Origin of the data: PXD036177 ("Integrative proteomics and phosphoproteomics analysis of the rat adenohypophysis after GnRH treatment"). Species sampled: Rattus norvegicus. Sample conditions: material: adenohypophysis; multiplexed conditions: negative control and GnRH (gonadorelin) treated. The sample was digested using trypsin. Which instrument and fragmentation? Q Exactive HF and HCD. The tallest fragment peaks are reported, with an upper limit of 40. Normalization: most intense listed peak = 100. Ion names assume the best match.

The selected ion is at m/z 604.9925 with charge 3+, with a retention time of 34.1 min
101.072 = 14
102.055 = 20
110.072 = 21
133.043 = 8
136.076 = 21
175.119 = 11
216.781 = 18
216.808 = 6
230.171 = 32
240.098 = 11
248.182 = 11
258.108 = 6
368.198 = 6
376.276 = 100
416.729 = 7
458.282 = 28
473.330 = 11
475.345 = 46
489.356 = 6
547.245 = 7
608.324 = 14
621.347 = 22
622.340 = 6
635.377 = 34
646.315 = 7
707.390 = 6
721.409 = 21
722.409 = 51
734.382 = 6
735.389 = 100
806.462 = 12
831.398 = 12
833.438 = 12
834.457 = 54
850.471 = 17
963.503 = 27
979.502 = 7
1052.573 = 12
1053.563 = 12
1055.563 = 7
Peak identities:
- y1, 376.276
- y2, 475.345
- y3, 635.377
- y4, 722.409
- y5, 850.471
- y6, 979.502
- b2, 458.282
- b3, 621.347
- b4, 735.389
- b5, 834.457
- b6, 963.503
- y5-17, 833.438
- y5-18^2, 416.729
- a4, 707.390
- a5, 806.462
- int EQ-18, 240.098
- int EQ, 258.108
- imm(Q), 101.072
- imm(E), 102.055
- imm(C(cam)), 133.043
- imm(Y), 136.076
- intact tag, 230.171
Rank 1: [TMT6plex]-IDYNVEQSC[Carbamidomethyl]VK[TMT6plex]
P(correct): 99%
PTMs: a TMT 6/10/11-plex tag on the N-terminus, carbamidomethylation on C9 and a TMT 6/10/11-plex tag on K11; Calculated monoisotopic mass: 1811.9493 Da; Precursor error: +3.5 ppm; Intensity explained: 76%; Backbone bonds with an ion: 9 of 10; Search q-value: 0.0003; Observed mass: 1811.956 Da; Order not fixed by the main ion series: I1-D2